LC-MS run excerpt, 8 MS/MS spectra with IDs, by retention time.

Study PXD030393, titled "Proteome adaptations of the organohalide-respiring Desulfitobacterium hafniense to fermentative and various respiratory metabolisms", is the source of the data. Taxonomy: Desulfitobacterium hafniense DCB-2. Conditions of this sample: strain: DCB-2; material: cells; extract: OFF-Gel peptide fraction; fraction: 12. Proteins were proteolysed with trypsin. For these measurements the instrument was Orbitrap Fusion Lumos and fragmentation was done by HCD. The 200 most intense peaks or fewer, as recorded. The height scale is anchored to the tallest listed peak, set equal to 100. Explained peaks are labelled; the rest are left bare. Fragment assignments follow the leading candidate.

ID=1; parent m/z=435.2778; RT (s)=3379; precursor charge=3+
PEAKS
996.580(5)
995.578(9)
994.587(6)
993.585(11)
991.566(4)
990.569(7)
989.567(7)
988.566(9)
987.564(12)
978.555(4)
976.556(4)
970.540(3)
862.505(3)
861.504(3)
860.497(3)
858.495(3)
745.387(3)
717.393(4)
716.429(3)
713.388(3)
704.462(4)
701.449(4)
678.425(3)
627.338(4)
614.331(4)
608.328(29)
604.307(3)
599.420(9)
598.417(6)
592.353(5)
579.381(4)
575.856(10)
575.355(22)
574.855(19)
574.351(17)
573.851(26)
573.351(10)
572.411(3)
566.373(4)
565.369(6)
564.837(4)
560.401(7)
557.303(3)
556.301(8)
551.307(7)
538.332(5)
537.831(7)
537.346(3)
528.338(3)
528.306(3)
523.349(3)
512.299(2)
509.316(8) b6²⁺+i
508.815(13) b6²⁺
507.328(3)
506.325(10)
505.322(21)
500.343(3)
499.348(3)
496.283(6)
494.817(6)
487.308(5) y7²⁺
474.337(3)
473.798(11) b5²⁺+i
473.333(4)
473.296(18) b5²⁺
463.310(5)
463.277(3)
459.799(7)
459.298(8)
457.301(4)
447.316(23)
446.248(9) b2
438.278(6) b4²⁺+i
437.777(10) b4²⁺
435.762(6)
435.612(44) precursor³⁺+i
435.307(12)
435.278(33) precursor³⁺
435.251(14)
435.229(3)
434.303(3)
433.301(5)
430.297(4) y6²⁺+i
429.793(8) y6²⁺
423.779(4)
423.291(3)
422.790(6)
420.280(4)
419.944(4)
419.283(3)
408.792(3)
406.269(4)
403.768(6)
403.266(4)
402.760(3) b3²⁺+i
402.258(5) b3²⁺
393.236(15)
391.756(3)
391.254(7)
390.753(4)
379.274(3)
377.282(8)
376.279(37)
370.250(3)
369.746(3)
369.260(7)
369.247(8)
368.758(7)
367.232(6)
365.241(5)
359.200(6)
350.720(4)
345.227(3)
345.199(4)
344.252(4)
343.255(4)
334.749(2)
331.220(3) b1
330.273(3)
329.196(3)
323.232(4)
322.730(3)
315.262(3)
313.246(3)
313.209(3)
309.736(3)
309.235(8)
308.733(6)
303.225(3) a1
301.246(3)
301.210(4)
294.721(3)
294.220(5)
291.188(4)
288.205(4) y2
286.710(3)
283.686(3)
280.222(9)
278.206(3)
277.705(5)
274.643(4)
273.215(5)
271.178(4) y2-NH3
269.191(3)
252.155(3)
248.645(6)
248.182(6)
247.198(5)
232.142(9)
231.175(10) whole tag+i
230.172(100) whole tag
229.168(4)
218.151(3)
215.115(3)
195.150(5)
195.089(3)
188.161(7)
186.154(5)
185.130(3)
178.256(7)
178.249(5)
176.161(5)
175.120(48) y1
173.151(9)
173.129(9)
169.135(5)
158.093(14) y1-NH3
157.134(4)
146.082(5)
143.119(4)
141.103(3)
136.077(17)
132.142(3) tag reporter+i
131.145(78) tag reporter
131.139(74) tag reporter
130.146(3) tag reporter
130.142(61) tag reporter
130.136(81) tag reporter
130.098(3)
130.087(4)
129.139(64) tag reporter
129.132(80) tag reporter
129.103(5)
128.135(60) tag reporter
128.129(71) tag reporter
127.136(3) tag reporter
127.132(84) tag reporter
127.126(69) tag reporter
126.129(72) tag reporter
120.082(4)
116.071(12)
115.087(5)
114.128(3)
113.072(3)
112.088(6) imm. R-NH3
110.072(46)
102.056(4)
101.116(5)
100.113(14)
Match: (tmt)-TDK(tmt)AAALR, 90%
Protein match: S-adenosylmethionine synthase (metK, B8FSB9) | Location: 384-391

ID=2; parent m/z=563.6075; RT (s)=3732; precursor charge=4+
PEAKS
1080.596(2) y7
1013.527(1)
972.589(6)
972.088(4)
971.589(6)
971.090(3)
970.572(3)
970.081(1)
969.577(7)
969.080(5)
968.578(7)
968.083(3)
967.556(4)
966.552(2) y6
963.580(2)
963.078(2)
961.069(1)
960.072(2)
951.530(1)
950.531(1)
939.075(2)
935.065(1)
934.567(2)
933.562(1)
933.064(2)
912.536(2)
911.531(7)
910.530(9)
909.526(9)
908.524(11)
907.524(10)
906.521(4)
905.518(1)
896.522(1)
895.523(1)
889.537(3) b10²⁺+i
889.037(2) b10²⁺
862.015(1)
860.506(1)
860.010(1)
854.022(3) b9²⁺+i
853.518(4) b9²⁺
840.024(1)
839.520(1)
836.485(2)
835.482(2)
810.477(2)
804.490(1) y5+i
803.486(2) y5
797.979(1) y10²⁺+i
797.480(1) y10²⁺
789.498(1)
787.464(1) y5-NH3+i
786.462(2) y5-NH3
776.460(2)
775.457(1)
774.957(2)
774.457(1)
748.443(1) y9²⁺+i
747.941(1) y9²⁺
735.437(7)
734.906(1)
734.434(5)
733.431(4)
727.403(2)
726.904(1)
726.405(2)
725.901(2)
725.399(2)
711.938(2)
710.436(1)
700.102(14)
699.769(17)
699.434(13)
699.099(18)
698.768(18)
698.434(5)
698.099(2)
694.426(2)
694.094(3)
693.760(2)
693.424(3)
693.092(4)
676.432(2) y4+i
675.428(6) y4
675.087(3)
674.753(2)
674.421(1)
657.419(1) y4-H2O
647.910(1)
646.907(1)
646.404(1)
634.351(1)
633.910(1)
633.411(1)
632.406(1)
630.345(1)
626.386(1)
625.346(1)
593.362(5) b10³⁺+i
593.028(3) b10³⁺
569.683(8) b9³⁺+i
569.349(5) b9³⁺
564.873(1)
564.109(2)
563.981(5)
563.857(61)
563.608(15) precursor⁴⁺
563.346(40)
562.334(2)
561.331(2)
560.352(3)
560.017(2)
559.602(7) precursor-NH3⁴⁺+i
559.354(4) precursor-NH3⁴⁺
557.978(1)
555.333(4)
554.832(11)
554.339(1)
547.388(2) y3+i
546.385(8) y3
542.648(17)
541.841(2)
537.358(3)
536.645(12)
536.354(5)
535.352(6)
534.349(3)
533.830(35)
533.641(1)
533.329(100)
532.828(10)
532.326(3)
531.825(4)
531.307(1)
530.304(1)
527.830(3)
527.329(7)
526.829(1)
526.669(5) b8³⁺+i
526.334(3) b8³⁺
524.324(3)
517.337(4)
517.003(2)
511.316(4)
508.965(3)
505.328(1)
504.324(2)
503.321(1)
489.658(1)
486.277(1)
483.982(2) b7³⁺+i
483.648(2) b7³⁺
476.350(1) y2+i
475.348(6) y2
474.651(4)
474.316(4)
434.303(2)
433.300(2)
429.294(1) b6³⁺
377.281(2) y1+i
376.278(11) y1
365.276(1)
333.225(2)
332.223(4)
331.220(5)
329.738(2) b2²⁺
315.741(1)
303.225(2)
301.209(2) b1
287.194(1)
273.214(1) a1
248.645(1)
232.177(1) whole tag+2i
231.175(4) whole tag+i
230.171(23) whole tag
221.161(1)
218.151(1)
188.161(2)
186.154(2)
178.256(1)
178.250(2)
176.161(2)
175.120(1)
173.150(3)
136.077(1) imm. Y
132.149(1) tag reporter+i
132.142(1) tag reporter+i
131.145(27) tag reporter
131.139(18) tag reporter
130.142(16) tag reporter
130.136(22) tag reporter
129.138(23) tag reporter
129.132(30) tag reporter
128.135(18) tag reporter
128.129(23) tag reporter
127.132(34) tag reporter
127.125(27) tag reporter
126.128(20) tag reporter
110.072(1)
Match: (tmt)-AK(tmt)VGK(tmt)NYQEAVK(tmt), 90%
Protein match: Large ribosomal subunit protein uL1 (rplA, B8G1V1) | Location: 2-13

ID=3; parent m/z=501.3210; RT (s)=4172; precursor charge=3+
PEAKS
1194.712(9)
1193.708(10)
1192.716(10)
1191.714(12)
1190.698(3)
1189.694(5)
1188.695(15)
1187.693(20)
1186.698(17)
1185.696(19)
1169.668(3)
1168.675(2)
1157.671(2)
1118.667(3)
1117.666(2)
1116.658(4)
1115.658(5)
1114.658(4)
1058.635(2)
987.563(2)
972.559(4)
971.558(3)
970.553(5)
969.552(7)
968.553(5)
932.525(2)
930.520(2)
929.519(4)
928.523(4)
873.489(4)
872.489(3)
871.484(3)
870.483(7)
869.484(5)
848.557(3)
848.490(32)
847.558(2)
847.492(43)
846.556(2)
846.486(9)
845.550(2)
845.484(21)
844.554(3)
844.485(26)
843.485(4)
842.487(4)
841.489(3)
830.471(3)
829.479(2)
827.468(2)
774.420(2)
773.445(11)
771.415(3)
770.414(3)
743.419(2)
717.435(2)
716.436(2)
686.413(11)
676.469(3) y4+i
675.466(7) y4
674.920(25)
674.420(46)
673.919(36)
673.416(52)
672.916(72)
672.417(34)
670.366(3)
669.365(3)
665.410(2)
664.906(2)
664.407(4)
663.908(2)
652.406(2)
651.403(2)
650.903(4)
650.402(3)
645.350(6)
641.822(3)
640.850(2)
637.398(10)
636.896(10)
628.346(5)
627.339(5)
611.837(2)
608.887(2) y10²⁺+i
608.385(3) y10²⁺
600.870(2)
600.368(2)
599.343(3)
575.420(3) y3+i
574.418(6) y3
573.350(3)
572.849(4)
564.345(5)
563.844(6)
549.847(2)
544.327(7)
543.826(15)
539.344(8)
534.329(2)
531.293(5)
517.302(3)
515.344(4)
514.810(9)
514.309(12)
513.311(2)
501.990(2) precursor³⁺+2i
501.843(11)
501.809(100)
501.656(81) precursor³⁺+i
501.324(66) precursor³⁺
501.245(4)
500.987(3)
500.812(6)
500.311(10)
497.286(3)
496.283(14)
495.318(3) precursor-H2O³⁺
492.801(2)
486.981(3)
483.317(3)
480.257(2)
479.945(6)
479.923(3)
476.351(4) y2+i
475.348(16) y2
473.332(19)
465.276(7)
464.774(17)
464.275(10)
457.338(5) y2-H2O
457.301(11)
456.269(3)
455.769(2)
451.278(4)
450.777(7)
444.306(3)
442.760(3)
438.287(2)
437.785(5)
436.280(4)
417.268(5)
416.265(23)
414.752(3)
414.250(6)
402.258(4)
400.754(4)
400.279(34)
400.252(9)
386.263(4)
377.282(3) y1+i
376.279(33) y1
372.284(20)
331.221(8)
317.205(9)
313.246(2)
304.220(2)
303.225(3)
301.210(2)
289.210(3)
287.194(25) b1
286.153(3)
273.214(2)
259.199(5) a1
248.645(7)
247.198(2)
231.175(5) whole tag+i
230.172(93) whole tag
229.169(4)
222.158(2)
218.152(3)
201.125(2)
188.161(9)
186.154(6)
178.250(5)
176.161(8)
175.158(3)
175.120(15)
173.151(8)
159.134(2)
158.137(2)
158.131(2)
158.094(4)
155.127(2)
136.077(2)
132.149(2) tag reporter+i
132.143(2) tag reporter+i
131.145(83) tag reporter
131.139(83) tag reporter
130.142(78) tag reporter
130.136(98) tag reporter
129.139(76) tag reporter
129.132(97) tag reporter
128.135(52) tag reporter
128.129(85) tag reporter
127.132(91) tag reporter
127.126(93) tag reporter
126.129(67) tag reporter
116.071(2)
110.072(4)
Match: (tmt)-GGAGLIETVVK(tmt), 90%
Protein match: Gamma-glutamyl phosphate reductase (proA, B8FUB6) | Location: 205-215

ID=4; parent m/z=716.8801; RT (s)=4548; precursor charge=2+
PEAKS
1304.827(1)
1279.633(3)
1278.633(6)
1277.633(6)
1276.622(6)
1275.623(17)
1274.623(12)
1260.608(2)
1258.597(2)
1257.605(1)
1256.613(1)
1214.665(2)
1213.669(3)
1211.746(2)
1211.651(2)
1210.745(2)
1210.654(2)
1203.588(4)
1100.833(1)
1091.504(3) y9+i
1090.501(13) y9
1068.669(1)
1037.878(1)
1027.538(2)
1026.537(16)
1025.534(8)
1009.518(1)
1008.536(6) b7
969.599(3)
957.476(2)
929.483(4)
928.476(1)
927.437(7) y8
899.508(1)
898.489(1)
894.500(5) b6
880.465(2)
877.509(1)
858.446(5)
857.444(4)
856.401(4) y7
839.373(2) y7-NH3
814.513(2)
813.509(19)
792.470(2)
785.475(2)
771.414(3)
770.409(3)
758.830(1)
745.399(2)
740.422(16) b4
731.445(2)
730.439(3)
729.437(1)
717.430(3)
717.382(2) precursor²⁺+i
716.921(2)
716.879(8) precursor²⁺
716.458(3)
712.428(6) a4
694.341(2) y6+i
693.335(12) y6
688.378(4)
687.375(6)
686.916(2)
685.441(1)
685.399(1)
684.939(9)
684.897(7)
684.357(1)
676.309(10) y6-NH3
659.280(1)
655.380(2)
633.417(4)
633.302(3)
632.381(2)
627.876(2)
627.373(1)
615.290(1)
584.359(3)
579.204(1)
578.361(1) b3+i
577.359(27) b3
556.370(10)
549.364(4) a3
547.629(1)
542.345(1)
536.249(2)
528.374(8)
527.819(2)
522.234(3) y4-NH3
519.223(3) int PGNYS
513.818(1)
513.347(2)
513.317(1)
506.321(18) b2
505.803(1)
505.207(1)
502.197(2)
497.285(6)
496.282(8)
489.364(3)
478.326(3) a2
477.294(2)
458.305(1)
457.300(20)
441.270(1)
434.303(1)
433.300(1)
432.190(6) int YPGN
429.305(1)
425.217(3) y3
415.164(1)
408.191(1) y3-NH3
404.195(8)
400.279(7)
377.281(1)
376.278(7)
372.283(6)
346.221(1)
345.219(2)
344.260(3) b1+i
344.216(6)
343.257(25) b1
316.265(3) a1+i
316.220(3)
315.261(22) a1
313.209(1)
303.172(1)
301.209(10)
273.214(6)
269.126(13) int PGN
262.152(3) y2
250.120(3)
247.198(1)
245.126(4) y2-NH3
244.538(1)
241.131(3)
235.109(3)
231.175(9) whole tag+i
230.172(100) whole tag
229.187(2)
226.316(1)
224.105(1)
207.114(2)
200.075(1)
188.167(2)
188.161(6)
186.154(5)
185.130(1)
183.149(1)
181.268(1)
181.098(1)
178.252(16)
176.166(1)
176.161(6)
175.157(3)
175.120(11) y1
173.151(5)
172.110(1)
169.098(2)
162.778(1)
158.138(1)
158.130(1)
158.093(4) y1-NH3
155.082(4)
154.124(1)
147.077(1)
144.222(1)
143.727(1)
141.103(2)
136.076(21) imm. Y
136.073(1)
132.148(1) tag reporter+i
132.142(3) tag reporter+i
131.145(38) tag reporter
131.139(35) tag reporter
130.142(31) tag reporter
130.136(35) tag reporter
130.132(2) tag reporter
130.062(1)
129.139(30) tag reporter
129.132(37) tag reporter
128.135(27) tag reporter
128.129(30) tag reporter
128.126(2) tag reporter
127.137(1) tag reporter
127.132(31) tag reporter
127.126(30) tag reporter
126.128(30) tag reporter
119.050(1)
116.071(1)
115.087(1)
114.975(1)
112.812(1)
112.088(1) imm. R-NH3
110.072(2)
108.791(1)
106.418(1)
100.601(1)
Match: (tmt)-LYAYPGNYSR, 99%
Protein match: ABC transporter related (Dhaf_3220, B8G1I7) | Location: 233-242

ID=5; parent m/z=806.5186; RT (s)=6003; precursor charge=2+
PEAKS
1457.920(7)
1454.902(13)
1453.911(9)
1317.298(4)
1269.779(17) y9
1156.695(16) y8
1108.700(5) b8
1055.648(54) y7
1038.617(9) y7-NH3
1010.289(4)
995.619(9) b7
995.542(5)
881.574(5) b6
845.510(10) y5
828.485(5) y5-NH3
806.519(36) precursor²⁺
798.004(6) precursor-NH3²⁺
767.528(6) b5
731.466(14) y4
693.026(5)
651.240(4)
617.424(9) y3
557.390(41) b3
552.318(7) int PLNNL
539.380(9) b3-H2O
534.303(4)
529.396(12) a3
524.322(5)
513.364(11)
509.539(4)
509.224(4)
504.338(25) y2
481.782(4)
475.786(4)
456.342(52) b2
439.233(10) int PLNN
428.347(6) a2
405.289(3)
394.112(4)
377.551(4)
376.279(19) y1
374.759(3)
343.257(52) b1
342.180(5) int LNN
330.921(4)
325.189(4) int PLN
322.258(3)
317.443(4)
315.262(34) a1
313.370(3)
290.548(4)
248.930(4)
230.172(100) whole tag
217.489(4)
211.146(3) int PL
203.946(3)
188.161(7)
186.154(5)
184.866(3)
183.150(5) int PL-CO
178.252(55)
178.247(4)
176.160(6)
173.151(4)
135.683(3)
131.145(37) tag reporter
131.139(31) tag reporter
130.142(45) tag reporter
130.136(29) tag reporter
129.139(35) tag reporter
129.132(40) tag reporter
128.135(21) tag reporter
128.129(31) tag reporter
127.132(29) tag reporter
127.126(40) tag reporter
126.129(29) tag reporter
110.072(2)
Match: (tmt)-ILTPLNNLQK(tmt), 99%
Protein match: histidine kinase (Dhaf_2920, B8FYM0) | Location: 196-205

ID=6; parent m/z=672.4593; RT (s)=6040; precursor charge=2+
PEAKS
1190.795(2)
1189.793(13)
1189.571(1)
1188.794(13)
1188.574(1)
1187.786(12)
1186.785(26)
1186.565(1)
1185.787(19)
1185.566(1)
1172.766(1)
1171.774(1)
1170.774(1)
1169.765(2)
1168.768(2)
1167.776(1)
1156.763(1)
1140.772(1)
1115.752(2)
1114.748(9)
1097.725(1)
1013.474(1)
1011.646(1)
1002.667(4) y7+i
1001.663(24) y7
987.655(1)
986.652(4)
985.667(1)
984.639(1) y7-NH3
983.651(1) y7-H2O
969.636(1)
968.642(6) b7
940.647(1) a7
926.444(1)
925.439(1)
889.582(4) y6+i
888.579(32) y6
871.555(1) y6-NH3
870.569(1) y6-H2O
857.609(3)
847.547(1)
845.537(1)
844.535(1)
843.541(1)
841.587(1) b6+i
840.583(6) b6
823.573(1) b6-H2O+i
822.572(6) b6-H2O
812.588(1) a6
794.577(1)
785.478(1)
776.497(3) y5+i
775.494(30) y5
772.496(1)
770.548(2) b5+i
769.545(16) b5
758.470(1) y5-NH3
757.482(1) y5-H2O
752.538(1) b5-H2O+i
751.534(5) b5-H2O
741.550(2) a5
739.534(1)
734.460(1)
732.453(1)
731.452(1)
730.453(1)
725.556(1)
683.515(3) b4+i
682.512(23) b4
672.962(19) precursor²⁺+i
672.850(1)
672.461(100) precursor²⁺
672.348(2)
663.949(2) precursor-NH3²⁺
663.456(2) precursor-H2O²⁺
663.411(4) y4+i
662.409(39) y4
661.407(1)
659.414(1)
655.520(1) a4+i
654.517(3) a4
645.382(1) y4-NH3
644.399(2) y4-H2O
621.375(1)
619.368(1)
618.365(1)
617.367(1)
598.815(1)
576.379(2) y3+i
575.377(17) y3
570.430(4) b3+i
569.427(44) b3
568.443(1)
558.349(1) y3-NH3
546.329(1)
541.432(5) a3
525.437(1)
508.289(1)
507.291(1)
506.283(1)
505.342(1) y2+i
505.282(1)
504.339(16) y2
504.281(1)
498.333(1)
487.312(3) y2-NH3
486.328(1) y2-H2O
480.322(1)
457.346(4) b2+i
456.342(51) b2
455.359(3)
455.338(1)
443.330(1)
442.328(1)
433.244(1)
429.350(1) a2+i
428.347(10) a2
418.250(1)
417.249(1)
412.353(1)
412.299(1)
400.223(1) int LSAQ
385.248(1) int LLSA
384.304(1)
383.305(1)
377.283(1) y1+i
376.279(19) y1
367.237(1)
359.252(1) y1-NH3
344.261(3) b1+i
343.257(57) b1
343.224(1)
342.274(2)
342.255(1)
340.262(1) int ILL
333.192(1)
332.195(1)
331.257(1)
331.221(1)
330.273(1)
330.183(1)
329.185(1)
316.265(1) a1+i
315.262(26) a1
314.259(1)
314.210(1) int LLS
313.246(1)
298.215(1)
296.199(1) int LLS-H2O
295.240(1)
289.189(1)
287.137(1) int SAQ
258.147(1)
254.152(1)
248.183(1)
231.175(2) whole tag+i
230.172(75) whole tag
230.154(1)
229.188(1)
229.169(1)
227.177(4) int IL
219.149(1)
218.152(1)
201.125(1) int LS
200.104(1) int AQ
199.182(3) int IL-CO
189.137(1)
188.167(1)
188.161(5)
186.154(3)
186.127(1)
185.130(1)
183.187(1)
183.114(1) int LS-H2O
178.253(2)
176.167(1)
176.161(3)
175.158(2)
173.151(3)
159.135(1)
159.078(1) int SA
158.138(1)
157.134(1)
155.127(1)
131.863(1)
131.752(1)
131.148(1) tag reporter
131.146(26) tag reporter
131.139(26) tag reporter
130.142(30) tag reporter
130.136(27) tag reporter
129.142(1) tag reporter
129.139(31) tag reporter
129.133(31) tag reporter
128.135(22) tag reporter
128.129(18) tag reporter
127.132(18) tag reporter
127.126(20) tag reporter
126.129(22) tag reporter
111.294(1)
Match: (tmt)-LILLSAQK(tmt), 99%
Protein match: Lon protease (lon, B8FVH1) | Location: 45-52

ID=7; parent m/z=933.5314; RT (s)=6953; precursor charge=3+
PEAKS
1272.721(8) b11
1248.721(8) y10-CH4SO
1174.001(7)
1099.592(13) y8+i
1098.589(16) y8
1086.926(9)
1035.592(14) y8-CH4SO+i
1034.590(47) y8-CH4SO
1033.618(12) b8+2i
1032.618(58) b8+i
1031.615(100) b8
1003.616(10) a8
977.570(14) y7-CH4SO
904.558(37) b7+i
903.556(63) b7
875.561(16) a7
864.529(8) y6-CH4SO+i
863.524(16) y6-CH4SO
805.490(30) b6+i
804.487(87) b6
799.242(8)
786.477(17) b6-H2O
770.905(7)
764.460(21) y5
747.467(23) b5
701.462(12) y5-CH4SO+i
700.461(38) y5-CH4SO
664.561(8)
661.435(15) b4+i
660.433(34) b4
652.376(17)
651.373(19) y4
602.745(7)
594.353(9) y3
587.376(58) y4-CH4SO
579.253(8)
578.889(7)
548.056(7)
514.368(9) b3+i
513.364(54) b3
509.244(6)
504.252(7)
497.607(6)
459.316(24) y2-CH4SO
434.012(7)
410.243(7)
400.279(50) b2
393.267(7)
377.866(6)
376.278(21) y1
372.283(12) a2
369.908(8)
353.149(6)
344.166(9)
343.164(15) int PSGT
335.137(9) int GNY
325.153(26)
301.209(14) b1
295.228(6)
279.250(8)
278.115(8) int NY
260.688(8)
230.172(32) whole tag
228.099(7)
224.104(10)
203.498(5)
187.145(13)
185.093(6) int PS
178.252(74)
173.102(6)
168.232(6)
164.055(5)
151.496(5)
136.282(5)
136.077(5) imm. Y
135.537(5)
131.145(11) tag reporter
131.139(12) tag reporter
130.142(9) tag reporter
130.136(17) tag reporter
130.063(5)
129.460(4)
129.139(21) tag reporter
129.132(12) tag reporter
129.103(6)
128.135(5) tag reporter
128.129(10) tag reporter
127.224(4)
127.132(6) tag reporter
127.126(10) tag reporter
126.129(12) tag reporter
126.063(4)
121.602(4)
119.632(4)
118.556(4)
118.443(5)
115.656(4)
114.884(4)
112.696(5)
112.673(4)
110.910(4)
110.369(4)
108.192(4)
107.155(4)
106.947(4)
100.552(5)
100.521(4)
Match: (tmt)-AVIFSGVQPSGTITLGNYLGAM(ox)K(tmt), 99%
Protein match: Tryptophan--tRNA ligase (trpS, B8FS34) | Location: 2-24

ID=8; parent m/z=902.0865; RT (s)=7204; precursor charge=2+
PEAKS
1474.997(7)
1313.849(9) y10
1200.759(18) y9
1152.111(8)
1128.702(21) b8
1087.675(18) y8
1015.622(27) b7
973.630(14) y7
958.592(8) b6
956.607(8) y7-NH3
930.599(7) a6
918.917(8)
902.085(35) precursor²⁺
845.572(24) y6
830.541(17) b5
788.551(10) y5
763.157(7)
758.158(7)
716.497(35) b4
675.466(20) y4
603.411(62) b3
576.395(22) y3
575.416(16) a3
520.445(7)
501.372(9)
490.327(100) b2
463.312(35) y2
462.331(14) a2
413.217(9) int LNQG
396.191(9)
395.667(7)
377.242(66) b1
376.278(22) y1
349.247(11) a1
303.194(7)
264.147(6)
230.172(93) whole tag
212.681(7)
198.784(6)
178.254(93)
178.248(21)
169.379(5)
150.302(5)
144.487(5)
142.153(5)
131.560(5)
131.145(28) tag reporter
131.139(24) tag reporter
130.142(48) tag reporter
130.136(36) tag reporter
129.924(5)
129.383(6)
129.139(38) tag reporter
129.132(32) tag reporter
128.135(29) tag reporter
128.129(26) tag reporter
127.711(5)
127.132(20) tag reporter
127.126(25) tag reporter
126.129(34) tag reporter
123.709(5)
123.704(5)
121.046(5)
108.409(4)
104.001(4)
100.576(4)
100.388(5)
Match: (tmt)-FLILNQGLVLSK(tmt), 99%
Protein match: Stage 0 sporulation protein A homolog (Dhaf_1005, B8FYH8) | Location: 165-176